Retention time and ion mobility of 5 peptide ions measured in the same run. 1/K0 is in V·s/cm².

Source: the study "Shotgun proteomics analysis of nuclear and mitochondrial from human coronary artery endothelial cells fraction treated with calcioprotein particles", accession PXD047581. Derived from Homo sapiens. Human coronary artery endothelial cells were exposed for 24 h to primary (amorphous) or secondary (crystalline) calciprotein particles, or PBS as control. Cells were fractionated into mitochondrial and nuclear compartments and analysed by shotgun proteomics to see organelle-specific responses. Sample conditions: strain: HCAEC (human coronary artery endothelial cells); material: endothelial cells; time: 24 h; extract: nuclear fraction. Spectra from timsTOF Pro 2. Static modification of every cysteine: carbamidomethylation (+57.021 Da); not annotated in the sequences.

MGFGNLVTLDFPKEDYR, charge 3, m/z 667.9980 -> 1/K0 0.936, RT 44.5 min
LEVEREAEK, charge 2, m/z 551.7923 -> 1/K0 0.892, RT 8.0 min
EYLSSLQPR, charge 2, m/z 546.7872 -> 1/K0 0.890, RT 20.1 min
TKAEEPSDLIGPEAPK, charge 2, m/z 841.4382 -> 1/K0 1.030, RT 19.0 min
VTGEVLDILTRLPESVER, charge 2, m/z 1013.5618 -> 1/K0 1.290, RT 47.7 min